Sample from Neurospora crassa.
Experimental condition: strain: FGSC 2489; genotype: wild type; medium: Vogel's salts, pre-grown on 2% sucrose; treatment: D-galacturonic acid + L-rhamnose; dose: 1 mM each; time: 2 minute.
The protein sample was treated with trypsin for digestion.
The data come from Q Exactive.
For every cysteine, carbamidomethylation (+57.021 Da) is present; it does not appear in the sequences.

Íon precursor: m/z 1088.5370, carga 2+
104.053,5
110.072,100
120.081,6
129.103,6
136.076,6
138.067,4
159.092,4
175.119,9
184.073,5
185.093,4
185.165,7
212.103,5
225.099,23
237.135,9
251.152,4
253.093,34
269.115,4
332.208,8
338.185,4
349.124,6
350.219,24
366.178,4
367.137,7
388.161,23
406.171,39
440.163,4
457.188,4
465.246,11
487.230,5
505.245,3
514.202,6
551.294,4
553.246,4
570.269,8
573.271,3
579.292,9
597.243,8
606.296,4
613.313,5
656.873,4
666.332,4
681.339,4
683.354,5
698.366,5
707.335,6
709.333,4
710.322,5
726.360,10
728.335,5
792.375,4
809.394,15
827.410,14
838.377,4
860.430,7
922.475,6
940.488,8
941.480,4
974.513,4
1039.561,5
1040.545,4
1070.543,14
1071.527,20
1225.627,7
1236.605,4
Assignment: VIHDNFTIVEGLMTTVHSY
Est. probability: 99%
PTMs: none
Elemental formula: C98H150N24O30S
Error: -3.5 ppm
Backbone bonds with an ion: 14 of 18
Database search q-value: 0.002
Taxon: Neurospora crassa
Neutral mass: 2175.059 Da
Peptide ends: one end was not made by the enzyme
Residues whose order the peaks leave open: V1-H3, E10-G11, S18-Y19
Peaks accounted for: 104.053 is immonium M, 110.072 is immonium H, 120.081 is immonium F, 136.076 is immonium Y, 185.165 is a2, 225.099 is HS internal, 237.135 is VH internal, 251.152 is IH internal, 253.093 is HD internal, 269.115 is y2, 332.208 is b3-18, 338.185 is TVH internal, 350.219 is b3, 366.178 is IHD internal, 367.137 is HDN internal, 388.161 is y3-18, 406.171 is y3, 465.246 is b4, 487.230 is y4-18, 505.245 is y4, 551.294 is a5, 579.292 is b5, 606.296 is y5, 613.313 is b11^2, 666.332 is y12-18^2, 698.366 is a6, 707.335 is y6, 709.333 is b6-17, 726.360 is b6, 809.394 is b7-18, 827.410 is b7, 838.377 is y7, 922.475 is b8-18, 940.488 is b8, 1039.561 is b9, 1225.627 is b11, 1236.605 is y11